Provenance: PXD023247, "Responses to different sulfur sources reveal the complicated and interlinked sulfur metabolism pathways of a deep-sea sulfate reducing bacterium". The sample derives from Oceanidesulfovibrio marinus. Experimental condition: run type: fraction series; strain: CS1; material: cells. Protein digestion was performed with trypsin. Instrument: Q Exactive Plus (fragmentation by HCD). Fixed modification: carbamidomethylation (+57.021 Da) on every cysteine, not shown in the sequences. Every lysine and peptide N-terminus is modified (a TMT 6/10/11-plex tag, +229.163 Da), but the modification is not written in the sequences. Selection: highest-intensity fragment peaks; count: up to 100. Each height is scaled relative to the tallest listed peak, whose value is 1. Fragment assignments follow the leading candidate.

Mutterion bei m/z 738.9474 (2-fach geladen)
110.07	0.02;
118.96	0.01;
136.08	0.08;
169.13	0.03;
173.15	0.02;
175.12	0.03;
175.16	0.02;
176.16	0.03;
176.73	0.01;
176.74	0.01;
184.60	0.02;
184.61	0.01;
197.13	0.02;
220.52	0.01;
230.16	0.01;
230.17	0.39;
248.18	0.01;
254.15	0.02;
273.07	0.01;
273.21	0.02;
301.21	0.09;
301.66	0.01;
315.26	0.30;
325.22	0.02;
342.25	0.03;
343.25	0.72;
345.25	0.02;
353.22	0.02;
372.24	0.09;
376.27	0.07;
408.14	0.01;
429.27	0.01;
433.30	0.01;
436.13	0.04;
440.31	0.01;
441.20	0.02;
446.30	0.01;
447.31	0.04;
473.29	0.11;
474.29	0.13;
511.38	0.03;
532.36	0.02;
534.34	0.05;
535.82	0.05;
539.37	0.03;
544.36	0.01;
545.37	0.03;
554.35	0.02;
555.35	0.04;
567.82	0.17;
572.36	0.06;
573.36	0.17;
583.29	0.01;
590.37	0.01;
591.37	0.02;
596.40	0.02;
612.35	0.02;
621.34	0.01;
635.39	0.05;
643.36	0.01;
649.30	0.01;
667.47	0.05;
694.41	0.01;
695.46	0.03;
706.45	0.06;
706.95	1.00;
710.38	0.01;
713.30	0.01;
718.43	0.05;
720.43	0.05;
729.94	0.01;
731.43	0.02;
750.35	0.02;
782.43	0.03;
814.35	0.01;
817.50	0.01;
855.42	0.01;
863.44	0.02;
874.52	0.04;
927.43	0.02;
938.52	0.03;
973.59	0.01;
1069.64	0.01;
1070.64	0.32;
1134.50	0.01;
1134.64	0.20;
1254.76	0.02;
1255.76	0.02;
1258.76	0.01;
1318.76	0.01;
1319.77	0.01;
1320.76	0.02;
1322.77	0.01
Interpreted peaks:
  230.17 tag ion
  254.15 internal PVG
  315.26 a1
  343.25 b1
  353.22 internal PVGV
  376.27 y1
  440.31 b2
  447.31 y2
  511.38 a3
  534.34 y3
  535.82 y9-CH4SO++
  539.37 b3
  567.82 y9++
  596.40 b4
  635.39 y4
  667.47 a5
  695.46 b5
  706.95 p-CH4SO++
  718.43 y5-CH4SO
  729.94 p-H2O++
  782.43 y5
  817.50 y6-CH4SO
  874.52 y7-CH4SO
  938.52 y7
  973.59 y8-CH4SO
  1070.64 y9-CH4SO
  1134.64 y9
Putative peptide: IPVGVM(ox)TSAK
Reliability: very strong, 99%
Modifications: oxidation on M6
Calculated monoisotopic mass: 1475.8787 Da
Error: +1.0 ppm
Observed mass: 1475.880 Da
Residues whose order the peaks leave open: none